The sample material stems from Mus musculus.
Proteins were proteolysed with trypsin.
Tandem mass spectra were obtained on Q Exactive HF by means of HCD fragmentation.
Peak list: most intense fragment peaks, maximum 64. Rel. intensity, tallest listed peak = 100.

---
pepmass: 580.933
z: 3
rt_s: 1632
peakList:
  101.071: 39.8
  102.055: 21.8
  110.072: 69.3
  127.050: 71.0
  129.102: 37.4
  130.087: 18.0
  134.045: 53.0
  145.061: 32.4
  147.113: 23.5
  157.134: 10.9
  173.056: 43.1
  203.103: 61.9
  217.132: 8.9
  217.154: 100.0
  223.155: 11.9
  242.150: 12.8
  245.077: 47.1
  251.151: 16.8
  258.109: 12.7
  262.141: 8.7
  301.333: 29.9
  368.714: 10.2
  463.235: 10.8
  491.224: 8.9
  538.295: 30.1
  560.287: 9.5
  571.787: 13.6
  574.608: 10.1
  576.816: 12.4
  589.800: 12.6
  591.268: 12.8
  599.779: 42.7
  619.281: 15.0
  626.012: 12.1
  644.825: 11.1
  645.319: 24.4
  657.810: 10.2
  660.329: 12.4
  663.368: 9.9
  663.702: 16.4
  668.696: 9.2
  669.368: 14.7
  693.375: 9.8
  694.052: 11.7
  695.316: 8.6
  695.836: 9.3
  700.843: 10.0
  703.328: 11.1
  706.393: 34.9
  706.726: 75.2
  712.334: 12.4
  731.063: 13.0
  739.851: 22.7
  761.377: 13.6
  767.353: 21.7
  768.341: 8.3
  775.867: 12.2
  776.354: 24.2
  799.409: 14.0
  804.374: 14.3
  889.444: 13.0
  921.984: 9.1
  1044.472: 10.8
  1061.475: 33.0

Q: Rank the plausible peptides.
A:
  GDQELHGDQTRIQED [near certain]

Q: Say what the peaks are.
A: immonium Q = 101.071, immonium E = 102.055, immonium H = 110.072, y1 = 134.045, a2 = 145.061, b2 = 173.056, y2-H2O = 245.077, y10-NH3 2+ = 591.268, y10 2+ = 599.779, b11 2+ = 619.281, y5 = 660.329, y12-NH3 2+ = 712.334, b13 2+ = 739.851, y6 = 761.377, y13-H2O 2+ = 775.867, y13-NH3 2+ = 776.354, b14 2+ = 804.374, y7 = 889.444, y9-NH3 = 1044.472, y9 = 1061.475

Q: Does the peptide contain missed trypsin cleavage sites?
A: 1 altogether: after R11.

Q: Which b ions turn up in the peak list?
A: b2, b11, b13 and b14.